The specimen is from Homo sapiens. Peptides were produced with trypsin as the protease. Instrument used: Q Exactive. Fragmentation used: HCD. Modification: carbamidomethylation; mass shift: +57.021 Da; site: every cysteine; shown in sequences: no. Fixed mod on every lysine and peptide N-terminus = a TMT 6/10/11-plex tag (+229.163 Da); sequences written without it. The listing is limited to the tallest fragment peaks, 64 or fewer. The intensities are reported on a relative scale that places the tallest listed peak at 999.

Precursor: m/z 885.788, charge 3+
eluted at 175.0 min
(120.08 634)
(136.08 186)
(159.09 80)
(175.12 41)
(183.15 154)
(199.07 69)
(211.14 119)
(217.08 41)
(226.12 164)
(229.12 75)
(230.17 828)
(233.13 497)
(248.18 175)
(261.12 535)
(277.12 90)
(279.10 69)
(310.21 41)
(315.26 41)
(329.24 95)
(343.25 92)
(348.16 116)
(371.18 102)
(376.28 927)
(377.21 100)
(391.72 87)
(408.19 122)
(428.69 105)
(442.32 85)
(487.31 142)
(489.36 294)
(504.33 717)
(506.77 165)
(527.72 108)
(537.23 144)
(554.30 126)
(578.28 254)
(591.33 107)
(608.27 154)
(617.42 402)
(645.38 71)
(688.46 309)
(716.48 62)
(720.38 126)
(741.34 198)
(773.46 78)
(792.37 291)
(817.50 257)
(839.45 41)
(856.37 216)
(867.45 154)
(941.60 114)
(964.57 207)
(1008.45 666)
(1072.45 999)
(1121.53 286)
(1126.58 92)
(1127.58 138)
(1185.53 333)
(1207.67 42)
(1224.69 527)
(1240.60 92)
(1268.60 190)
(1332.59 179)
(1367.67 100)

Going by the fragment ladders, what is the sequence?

For the precursor at m/z 885.788 in charge state 3+, the neutral mass is 2654.342 Da.

y series, C-terminal end first, starting from the mass of water plus a proton (19.018):
y1 376.28: +357.26 = K(+229.16)
y2 504.33: +128.05 = Q
y3 617.42: +113.09 = L/I
y4 688.46: +71.04 = A
y5 817.50: +129.04 = E
y6 964.57: +147.07 = F
y8 1224.69: +260.12 = a mass that would fit L/I + M(+15.99), or P + Y
From the last y ion up to MH+: 1430.66 = a gap that this step does not resolve

b series, read from the N-terminus, beginning at a proton (1.007):
b1 377.21: +376.20 = M(+15.99) with the terminal +229.16
b3 578.28: +201.07 = a mass that would fit N + S
b4 741.34: +163.06 = Y
b5 856.37: +115.03 = D
b7 1072.45: +216.08 = a mass that would fit D + T, or E + S
b8 1185.53: +113.08 = L/I
b9 1332.59: +147.06 = F

From b 1332.59, y 1224.69 and the neutral mass: 99.08 = V

So far the sequence reads M(ox)[gap 201.07]YD[gap 216.08]LFV[gap 260.12]FEALQK, with masses in place of the unread parts. I and L are not distinguished.

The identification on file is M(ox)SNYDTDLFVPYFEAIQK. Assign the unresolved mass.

201.07 Da is SN, whose residues add up to 201.075.
216.08 Da is TD, whose residues add up to 216.075.
260.12 Da is PY, whose residues add up to 260.116.
Its calculated mass is 2654.334 Da, and the precursor gives 2654.342.

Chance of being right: 99%
Peak annotations: 376.28 is y1, 504.33 is y2, 617.42 is y3, 688.46 is y4, 817.50 is y5, 964.57 is y6, 1224.69 is y8, 377.21 is b1, 578.28 is b3, 741.34 is b4, 856.37 is b5, 1072.45 is b7, 1185.53 is b8, 1332.59 is b9, 487.31 is y2-NH3, 792.37 is b5-CH4SO, 1008.45 is b7-CH4SO, 1121.53 is b8-CH4SO, 1268.60 is b9-CH4SO, 1367.67 is b10-CH4SO, 199.07 is internal DT-H2O, 217.08 is internal DT, 229.12 is internal DL, 233.13 is internal PY-CO, 261.12 is internal PY, 277.12 is internal FE, 279.10 is internal YD, 348.16 is internal FEA, 408.19 is internal PYF, 537.23 is internal PYFE, 608.27 is internal PYFEA, 120.08 is immonium F, 136.08 is immonium Y, 230.17 is cleaved tag